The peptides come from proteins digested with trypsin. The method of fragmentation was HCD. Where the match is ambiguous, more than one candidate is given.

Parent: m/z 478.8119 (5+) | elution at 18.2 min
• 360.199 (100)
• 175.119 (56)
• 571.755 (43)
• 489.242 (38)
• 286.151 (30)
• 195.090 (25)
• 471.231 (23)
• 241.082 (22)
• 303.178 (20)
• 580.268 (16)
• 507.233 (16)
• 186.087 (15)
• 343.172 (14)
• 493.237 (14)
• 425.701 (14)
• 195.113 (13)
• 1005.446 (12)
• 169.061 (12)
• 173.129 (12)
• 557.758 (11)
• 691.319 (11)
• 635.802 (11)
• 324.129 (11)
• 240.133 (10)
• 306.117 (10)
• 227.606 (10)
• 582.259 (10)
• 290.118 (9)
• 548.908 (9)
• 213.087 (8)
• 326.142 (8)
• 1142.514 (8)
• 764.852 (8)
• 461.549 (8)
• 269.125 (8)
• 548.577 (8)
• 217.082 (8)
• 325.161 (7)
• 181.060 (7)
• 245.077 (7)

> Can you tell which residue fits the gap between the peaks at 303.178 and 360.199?
gap=57.021; residue=glycine (G); residue mass=57.021

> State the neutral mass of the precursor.
The neutral mass is 2389.023 Da, from (m/z − 1.00728) × 5.

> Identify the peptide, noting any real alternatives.
HGEWRPSYEKEEDEEEGQR
Confidence: 99%
Competing matches: none close

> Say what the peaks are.
175.119 → y1
186.087 → int GQ
195.090 → b2
217.082 → int ED-CO
245.077 → int ED
286.151 → y2-NH3
303.178 → y2
306.117 → b3-H2O
324.129 → b3
343.172 → y3-NH3
360.199 → y3
425.701 → b7^2
471.231 → y4-H2O
489.242 → y4
507.233 → b8^2
548.577 → b13^3
548.908 → b13^3 M+1
571.755 → b9^2
635.802 → b10^2
691.319 → b11-H2O^2
764.852 → b12^2
1142.514 → b9